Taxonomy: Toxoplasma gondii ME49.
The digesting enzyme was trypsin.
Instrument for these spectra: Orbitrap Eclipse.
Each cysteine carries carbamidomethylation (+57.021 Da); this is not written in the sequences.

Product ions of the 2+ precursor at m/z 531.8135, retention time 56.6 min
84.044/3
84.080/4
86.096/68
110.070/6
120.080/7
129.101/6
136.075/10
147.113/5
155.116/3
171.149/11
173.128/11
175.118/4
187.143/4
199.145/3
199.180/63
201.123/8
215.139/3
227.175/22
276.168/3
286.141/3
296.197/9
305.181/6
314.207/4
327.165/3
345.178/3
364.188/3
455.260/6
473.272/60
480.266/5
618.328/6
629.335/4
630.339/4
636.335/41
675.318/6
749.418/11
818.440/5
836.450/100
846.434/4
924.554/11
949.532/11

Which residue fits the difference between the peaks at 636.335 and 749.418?
The difference is 113.083, which corresponds to leucine or isoleucine (L/I), residue mass 113.084.

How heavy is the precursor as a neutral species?
Multiplying (m/z − 1.00728) by 2 gives a neutral mass of 1061.612 Da.

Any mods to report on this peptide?
No, none to report.

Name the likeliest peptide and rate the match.
LLSIYPAGTK (99%)

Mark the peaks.
imm. K-NH3 at 84.080, imm. L/I at 86.096, y1-H2O at 129.101, imm. Y at 136.075, y1 at 147.113, int. LS-CO at 173.128, a2 at 199.180, int. LS at 201.123, b2 at 227.175, b3-H2O at 296.197, y3 at 305.181, b3 at 314.207, int. PAGT at 327.165, int. SIY at 364.188, y5-H2O at 455.260, y5 at 473.272, y6-H2O at 618.328, y6 at 636.335, y7 at 749.418, y8-H2O at 818.440, y8 at 836.450, y9 at 949.532